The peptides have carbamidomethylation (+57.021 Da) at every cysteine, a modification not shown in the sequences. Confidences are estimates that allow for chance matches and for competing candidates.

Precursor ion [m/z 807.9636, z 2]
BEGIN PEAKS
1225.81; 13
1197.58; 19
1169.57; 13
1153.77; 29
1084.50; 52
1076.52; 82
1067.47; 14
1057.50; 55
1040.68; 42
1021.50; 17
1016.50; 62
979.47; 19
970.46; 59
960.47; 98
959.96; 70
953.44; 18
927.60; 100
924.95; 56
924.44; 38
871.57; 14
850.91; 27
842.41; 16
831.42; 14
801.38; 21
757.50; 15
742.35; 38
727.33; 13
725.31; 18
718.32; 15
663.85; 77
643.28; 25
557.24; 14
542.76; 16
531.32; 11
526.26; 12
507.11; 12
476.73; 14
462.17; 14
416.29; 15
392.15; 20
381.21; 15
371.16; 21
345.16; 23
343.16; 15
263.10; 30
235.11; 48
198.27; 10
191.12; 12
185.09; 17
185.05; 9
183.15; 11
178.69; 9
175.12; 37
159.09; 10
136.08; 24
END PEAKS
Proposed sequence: TECALLGLLLDLKR (0.99)
Theoretical neutral mass: 1613.9175 Da | Intensity explained: 18% | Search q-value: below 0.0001 | Precursor neutral mass: 1613.913 Da | Residues the ladder does not order: T1-A4, G7-L8, L12-K13
Interpreted peaks: 175.12 is y1, 416.29 is y3, 462.17 is b4, 531.32 is y4, 557.24 is b5-H2O, 757.50 is y6, 927.60 is y8, 1040.68 is y9, 1153.77 is y10
Looks chimeric with: QNRDEVLDNLLAFVCDIRPEIHENYR, charge 4, m/z 807.90; its peaks: 643.28 is b5, 742.35 is b6, 970.46 is b8, 1057.50 is y8, 1084.50 is b9

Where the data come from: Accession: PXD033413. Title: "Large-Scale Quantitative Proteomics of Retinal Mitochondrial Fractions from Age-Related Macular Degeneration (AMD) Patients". The sample is from Homo sapiens. Enzymatic digestion was performed using trypsin. Mass spectrometer: Orbitrap Fusion Lumos.